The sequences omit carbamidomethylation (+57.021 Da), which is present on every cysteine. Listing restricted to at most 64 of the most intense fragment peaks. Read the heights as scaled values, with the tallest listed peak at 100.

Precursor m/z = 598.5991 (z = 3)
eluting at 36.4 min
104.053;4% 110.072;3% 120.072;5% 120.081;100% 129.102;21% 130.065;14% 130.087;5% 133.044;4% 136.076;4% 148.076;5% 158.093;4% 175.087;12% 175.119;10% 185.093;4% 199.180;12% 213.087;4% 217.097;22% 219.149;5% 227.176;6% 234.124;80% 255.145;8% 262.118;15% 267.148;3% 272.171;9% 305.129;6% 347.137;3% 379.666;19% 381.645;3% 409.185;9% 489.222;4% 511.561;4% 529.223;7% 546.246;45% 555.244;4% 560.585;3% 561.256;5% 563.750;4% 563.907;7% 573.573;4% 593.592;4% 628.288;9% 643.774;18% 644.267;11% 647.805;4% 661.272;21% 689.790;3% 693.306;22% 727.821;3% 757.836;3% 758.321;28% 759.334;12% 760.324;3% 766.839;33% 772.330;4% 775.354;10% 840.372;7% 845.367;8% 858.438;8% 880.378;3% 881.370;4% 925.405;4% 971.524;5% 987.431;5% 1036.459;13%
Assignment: none found
Neutral mass: 1792.775 Da

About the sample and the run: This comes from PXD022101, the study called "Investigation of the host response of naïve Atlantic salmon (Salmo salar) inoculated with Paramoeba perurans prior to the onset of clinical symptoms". Biological source: Salmo salar. Sample details: material: blood serum. Enzyme used for proteolysis: trypsin. Acquired on Q Exactive with HCD.